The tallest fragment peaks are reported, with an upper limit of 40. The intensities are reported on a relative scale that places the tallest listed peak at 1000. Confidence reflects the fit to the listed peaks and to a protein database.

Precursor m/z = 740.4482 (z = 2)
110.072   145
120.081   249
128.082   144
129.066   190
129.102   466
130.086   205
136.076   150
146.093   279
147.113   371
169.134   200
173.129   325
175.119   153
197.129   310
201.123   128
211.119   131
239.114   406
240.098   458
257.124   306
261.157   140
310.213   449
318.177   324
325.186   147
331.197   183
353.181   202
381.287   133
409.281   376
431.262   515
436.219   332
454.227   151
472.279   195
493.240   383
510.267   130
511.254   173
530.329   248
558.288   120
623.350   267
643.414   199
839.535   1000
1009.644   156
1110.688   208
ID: QQLTGIPVLVLGNK
Assignment confidence: 0.99
Modified residues: none | Chemical formula: C67H118N18O19 | Share of listed intensity explained: 68% | Cleavages seen: 10 of 13 | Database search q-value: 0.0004 | Measured neutral mass: 1478.882 Da | Order not fixed by the main ion series: G5-I6, P7-V8
What each peak is: y1-H2O = 129.102; y1-NH3 = 130.086; y1 = 147.113; internal PV-CO = 169.134; internal PV = 197.129; b2-H2O = 239.114; b2-NH3 = 240.098; b2 = 257.124; y2 = 261.157; internal IPV = 310.213; y3 = 318.177; b3-NH3 = 353.181; internal PVLV = 409.281; y4 = 431.262; b4-NH3 = 454.227; b5-H2O = 510.267; b5-NH3 = 511.254; y5 = 530.329; b6-H2O = 623.350; y6 = 643.414; y8 = 839.535; y10 = 1009.644; y11 = 1110.688

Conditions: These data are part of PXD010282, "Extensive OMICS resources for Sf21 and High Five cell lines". The study's record names Spodoptera frugiperda and Trichoplusia ni. The sample: strain: Sf21; material: cells; extract: tryptic peptides, high pH reversed-phase prefractionated; method: MaxQuant Andromeda peak list, HCD FTMS. Digestion: trypsin. Where isotope peaks gave a fragment's charge, it was converted to its singly charged m/z.